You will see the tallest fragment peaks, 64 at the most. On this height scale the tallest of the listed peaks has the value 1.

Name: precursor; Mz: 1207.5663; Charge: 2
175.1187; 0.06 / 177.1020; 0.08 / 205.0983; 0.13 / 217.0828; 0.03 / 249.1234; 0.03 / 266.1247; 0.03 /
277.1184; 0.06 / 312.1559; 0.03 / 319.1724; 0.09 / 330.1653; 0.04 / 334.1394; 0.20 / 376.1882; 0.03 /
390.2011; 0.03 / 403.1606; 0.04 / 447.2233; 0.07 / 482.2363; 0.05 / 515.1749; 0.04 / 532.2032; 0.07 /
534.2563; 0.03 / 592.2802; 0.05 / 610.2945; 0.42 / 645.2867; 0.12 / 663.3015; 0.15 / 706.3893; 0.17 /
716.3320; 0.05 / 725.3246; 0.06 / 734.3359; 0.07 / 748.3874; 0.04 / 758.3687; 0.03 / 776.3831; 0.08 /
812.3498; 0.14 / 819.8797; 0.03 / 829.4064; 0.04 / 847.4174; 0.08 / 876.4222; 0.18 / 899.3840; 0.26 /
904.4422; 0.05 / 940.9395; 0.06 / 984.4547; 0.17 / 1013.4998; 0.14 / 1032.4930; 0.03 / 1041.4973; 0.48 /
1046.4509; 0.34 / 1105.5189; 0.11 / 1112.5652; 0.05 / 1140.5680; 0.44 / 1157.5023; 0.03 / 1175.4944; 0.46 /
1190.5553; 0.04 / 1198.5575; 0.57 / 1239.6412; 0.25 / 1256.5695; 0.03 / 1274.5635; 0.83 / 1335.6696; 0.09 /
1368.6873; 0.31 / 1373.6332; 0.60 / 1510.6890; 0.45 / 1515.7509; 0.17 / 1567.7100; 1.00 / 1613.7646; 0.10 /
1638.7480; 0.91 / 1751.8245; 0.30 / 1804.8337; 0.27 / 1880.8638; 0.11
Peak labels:
- 175.1187: y1
- 319.1724: y3
- 482.2363: y4
- 610.2945: y5
- 725.3246: y6
- 812.3498: y7
- 899.3840: y8
- 1046.4509: y9
- 1175.4944: y10
- 1274.5635: y11
- 1373.6332: y12
- 1510.6890: y13
- 1567.7100: y14
- 1638.7480: y15
- 819.8797: y15^2+
- 1751.8245: y16
- 876.4222: y16^2+
- 1880.8638: y17
- 940.9395: y17^2+
- 984.4547: y18^2+
- 1105.5189: y20^2+
- 205.0983: b2
- 334.1394: b3
- 447.2233: b4
- 534.2563: b5
- 663.3015: b6
- 776.3831: b7
- 847.4174: b8
- 904.4422: b9
- 1041.4973: b10
- 1140.5680: b11
- 1239.6412: b12
- 1368.6873: b13
- 1515.7509: b14
- 758.3687: b14^2+
- 1804.8337: b17
- 592.2802: y5-H2O
- 1032.4930: y19-NH3^2+
- 645.2867: b6-H2O
- 829.4064: b8-H2O
- 177.1020: a2
- 748.3874: a7
- 1013.4998: a10
- 1112.5652: a11
- 1198.5575: p-H2O^2+
- 217.0828: int(SE)
- 249.1234: int(FE-CO)
- 266.1247: int(AGH)
- 277.1184: int(FE)
- 312.1559: int(ELS-H2O)
- 330.1653: int(ELS)
- 376.1882: int(VEF)
- 390.2011: int(FEL)
Likeliest peptide: GFELSEIAGHVVEFSSDQYGSR - confident
Elemental formula: C106H156N28O37; Mass error: -0.2 ppm; Share of listed intensity explained: 94%; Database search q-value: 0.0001; Order not fixed by the main ion series: G1-F2, G20-S21

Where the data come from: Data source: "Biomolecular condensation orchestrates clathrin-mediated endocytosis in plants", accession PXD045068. The biological source of the sample is Arabidopsis thaliana. Recorded for this sample: strain: PSB-D; material: cell suspension culture. Digest: trypsin. Measured on Q Exactive.